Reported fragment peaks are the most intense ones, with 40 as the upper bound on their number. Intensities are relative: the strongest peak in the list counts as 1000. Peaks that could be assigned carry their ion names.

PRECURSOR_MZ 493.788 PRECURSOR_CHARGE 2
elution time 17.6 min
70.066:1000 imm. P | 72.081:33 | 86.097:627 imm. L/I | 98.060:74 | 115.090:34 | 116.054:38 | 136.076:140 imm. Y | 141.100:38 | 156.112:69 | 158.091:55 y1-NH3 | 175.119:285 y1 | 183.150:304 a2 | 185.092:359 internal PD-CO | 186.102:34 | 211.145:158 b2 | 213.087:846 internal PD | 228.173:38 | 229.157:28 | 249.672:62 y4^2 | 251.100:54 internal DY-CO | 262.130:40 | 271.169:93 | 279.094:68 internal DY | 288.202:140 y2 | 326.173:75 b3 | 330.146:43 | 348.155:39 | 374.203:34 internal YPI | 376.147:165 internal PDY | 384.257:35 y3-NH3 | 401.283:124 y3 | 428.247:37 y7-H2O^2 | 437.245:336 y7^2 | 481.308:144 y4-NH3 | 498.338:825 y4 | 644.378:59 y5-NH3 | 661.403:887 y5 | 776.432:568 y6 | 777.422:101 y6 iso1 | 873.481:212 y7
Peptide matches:
* LPDYPIIR (confidence 0.99)
Chemical formula: C47H75N11O12
Calculated monoisotopic mass: 985.5597 Da
Cleavages seen: 7 of 7
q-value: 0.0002
From protein: Mitochondrial-processing peptidase subunit beta (LOC100579052, A0A7M7GJS1)
Protein's organism: Apis mellifera
Measured neutral mass: 985.561 Da
Termini: one end was not made by the enzyme
Residues whose order the peaks leave open: none

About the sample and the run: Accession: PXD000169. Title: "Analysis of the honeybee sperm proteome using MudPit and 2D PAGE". Sample species: Apis mellifera. Conditions of this sample: material: sperm; time: adult male, 2-3 weeks after emergence; method: MudPIT, strong cation exchange then C18, Agilent QTOF. Digestion enzyme: trypsin.